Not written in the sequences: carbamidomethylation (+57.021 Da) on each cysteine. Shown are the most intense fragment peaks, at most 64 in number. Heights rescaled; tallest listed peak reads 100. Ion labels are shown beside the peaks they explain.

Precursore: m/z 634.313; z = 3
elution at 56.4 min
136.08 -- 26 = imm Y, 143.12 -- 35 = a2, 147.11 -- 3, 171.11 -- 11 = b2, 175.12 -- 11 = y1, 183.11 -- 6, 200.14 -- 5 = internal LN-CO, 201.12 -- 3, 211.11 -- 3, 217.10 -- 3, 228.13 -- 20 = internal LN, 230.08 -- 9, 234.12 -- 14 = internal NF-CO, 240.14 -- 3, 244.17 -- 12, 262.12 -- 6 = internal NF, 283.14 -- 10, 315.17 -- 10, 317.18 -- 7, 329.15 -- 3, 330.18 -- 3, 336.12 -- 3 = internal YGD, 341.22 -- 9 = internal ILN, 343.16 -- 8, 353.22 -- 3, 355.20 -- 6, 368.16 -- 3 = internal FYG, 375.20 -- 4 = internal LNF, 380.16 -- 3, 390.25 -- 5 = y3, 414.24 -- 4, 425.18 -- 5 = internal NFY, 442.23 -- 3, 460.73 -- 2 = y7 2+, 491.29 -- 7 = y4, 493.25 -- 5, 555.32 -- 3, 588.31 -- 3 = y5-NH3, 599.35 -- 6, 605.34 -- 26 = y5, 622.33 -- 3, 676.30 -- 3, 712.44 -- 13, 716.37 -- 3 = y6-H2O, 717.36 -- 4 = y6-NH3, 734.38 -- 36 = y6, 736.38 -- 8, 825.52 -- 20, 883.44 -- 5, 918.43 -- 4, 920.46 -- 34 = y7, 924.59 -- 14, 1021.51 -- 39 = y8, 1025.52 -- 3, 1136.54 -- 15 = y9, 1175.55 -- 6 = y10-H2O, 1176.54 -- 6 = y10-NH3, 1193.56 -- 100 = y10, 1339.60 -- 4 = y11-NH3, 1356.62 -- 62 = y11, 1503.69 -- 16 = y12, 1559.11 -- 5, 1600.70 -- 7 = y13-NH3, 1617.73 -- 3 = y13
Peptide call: GILNFYGDTWENTSKR, 99%
Molecular formula: C85H125N23O27 | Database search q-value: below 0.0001 | Neutral mass: 1899.917 Da | Order not shown by the fragments: G1-I2, S14-K15
Likely interfering peptide: GGDIVLLNIQPK, charge 2, m/z 633.88; its peaks: y1 147.11, b3 230.08, y2 244.17, b4 343.16, b5 442.23, b6 555.32, y5 599.35, y6 712.44, y7 825.52, y8 924.59

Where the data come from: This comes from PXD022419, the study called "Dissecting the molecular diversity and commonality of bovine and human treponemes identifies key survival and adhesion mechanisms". The digest was prepared with trypsin. MS used: Q Exactive.